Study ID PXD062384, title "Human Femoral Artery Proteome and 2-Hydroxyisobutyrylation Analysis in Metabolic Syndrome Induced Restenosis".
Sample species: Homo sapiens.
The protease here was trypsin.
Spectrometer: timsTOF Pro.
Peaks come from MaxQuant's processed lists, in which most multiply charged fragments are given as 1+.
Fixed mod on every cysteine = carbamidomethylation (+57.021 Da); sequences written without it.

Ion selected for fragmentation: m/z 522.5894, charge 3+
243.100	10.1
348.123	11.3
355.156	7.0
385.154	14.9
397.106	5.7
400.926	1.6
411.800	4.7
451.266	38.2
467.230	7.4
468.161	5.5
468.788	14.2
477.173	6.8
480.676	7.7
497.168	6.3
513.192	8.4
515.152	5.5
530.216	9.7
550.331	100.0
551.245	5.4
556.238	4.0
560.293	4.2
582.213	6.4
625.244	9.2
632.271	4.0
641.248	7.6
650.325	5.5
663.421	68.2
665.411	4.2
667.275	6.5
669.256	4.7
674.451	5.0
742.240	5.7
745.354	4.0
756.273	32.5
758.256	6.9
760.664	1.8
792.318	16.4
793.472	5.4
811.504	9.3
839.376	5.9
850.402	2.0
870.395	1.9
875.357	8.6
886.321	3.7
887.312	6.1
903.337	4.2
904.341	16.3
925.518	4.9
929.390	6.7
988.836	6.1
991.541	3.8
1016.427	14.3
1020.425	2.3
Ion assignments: 451.266 is y3; 513.192 is b4; 550.331 is y4; 641.248 is b5; 663.421 is y5; 756.273 is b6; 886.321 is b7-NH3; 903.337 is b7; 925.518 is y7; 1016.427 is b8
Peptide candidates: {"SHQCQDFIVYLR": "very high, 99%"}
Formula: C69H104N20O20S; Mass error: +0.5 ppm; Share of listed intensity explained: 50%; Backbone bonds with an ion: 6 of 11; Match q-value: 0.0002; Species: Homo sapiens; Order not fixed by the main ion series: S1-C4, Y10-R12